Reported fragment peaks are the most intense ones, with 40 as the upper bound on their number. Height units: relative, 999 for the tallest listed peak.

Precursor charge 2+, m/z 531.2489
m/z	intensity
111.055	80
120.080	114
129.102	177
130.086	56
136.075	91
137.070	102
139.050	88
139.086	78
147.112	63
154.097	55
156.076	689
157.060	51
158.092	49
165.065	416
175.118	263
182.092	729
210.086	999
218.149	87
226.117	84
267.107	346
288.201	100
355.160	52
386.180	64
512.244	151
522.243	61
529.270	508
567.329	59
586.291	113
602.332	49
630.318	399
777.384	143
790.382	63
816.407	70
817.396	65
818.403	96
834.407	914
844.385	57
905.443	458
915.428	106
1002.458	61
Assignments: 120.08 = imm. F, 157.06 = b1, 158.09 = y1-NH3, 175.12 = y1, 210.09 = b2-H2O, 226.12 = internal PQ, 267.11 = b3-H2O, 355.16 = internal PQE, 512.24 = y4-NH3, 522.24 = prec-H2O++, 529.27 = y4, 630.32 = y5, 777.38 = y6, 834.41 = y7, 905.44 = y8
Best hit: [Acetyl]-NAGFTPQER
Probability correct: 90%
Monoisotopic mass: 1060.4938 Da
Error: -9.9 ppm
Explained intensity: 56%
Bonds covered: 6 of 8
Protein match: DNA repair nuclease/redox regulator APEX1 (APEX1, P27695)
Location: 229-237
Precursor neutral mass: 1060.483 Da

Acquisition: The sample was prepared from Homo sapiens. The enzyme used for digestion was trypsin. Precursor fragmentation: HCD.